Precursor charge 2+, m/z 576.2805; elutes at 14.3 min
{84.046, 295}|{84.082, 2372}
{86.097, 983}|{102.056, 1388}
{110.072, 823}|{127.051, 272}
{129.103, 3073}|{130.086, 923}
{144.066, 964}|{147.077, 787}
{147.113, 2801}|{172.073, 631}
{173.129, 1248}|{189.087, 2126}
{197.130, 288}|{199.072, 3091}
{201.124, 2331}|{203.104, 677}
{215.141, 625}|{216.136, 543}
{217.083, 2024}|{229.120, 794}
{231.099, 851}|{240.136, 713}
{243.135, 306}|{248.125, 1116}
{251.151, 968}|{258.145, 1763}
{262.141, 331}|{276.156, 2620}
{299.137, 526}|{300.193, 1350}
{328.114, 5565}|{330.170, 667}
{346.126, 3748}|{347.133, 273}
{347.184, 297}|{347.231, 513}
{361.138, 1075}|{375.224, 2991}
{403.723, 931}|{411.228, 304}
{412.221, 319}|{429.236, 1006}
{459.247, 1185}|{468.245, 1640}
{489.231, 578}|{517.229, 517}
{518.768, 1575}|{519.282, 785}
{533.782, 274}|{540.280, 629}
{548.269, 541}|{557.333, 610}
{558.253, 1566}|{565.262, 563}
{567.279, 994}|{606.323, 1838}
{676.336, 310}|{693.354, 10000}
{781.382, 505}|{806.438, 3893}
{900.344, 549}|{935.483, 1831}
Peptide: DTEISSTRDK 99%
Modified residues: none; Precursor mass error: -0.1 ppm; Matched intensity: 67%; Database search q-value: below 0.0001; Taxon: Mus musculus; Stretches of unproven order: S6-R8
Peak identities: 147.113 y1 +K; 262.141 y2 +D; 606.323 y5 +STR; 693.354 y6 +S; 347.184 y6++; 806.438 y7 +I; 403.723 y7++; 935.483 y8 +E; 468.245 y8++; 518.768 y9++ +T; 217.083 b2 +DT; 346.126 b3 +E; 129.103 y1-H2O; 130.086 y1-NH3; 199.072 b2-H2O; 328.114 b3-H2O; 189.087 a2; 567.279 prec-H2O++; 173.129 int. IS-CO; 201.124 int. IS; 203.104 int. TE-CO; 215.141 int. EI-CO; 231.099 int. TE; 243.135 int. EI; 330.170 int. EIS; 84.046 E-H2O immonium; 84.082 K-NH3 immonium; 86.097 L/I immonium; 102.056 E immonium

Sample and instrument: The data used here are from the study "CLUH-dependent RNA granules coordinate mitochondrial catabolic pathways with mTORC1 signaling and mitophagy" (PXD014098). The sample derives from Mus musculus. Sample conditions: material: primary hepatocytes; genotype: liver-specific Cluh knockout. The protein sample was treated with trypsin for digestion. MS instrument: Q Exactive | fragmentation: HCD.